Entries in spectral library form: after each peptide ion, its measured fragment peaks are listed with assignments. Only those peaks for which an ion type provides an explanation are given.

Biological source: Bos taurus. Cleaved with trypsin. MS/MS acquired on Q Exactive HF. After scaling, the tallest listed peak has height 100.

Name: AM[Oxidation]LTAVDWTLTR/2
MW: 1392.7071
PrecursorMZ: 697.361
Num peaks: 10
155.0818 29 b2-64
175.1189 25 y1
219.0797 100 b2
332.1622 21 b3
676.3697 27 y5
791.4009 43 y6
890.4800 43 y7
961.5179 32 y8
1062.5514 48 y9
1175.6221 49 y10
Probability: 99%

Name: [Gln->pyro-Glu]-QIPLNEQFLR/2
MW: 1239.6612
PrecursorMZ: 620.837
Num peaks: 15
86.0968 59 imm L/I
120.0806 20 imm F
175.1191 27 y1
183.1488 71 int(IP-28)
197.1298 15 a2
211.1437 30 int(IP)
325.1863 29 int(PLN)
435.2750 13 y3
500.2718 17 y8-17(2+)
508.7780 100 y8(2+)
563.3308 17 y4
692.3716 27 y5
789.3835 10 b7-17
806.4178 99 b7
919.5059 22 y7
Probability: 99%